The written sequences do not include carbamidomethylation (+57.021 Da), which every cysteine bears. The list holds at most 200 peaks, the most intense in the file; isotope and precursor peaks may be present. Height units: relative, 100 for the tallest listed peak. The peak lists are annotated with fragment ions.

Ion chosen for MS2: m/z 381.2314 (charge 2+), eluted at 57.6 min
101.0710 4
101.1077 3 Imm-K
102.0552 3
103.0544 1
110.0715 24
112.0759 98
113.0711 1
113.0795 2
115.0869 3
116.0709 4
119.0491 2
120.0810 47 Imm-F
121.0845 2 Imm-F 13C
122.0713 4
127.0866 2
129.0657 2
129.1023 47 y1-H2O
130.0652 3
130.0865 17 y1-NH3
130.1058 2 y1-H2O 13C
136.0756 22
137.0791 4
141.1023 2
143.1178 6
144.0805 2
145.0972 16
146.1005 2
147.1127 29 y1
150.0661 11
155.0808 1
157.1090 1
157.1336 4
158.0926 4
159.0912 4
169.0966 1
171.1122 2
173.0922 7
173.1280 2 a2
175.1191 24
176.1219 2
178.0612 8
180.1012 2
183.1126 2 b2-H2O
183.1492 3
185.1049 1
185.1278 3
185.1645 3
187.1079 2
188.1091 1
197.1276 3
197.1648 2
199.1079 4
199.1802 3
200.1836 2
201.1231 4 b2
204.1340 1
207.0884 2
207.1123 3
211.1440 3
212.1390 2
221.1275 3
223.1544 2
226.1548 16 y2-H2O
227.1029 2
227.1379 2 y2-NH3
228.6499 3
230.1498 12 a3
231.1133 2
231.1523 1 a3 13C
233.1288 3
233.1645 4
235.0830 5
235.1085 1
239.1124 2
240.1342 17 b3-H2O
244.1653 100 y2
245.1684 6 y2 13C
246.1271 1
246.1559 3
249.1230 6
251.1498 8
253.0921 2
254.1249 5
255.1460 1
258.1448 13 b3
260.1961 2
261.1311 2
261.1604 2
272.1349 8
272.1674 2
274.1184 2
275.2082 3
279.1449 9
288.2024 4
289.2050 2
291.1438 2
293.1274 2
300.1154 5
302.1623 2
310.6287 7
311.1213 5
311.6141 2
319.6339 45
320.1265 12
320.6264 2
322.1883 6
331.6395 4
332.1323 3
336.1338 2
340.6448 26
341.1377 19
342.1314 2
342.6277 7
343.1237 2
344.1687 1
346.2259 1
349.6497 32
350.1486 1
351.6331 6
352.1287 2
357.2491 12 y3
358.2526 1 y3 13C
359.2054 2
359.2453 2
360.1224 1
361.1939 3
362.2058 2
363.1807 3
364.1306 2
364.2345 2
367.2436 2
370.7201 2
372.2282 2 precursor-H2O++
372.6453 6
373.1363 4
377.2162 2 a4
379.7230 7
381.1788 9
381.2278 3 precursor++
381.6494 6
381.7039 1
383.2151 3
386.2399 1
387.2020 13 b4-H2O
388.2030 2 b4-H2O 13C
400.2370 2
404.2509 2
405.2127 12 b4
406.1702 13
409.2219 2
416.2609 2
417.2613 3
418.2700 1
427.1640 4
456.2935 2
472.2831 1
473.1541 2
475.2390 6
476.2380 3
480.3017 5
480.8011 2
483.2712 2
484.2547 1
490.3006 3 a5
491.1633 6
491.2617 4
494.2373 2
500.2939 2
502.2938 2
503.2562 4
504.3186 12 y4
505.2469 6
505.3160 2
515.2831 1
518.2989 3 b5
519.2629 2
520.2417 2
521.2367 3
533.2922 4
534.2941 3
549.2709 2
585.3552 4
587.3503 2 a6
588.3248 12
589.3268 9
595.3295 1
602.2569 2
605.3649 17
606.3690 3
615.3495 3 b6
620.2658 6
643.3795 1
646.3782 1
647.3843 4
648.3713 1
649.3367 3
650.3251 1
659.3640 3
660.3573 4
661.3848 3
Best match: SIGFLPK (0.95)
Explained intensity: 32%; Cleavages seen: 5 of 6; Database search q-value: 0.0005; Source protein: General transcription factor 3C polypeptide 1 (Gtf3c1, Q8K284); Stretches of unproven order: S1-I2

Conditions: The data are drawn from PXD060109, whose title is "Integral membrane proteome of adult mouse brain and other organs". The sample comes from Mus musculus. Sample conditions: genotype: wild type; material: heart; extract: integral membrane fraction (carbonate-extracted); time: adult. Protein digestion was performed with trypsin.